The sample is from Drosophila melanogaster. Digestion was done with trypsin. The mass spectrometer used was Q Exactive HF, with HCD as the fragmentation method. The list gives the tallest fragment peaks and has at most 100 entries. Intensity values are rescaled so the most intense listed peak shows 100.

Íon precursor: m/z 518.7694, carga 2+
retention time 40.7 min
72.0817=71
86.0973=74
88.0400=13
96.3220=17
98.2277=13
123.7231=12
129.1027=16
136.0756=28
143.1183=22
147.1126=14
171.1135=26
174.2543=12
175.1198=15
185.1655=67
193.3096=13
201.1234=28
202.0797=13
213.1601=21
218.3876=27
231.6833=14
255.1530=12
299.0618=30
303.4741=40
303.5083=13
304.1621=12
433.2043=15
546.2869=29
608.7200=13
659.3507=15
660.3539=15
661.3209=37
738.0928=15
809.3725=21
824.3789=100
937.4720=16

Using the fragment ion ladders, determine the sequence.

From precursor m/z 518.7694 and charge 2+, the neutral mass comes to 1035.524 Da.

The y-ion series, read from the C-terminus, with a start of 19.018 (water plus a proton):
y1 175.1198: +156.1020 = R
y2 304.1621: +129.0423 = E
y3 433.2043: +129.0422 = E
y4 546.2869: +113.0826 = L/I
y5 661.3209: +115.0340 = D
y6 824.3789: +163.0580 = Y
y7 937.4720: +113.0931 = L/I
Subtracting the last y ion from MH+: 99.06 = V

With a calculated mass of 1035.524 Da, VLYDLEER is the matched peptide. Note that the steps do not separate L from I.

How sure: 0.99
Peak identities: y6+ at 824.3789, L/I immonium at 86.0973, V immonium at 72.0817, a2+ at 185.1655, y5+ at 661.3209, y4+ at 546.2869, Y immonium at 136.0756, b2+ at 213.1601, y7+ at 937.4720, y3+ at 433.2043, y1+ at 175.1198, D immonium at 88.0400, y2+ at 304.1621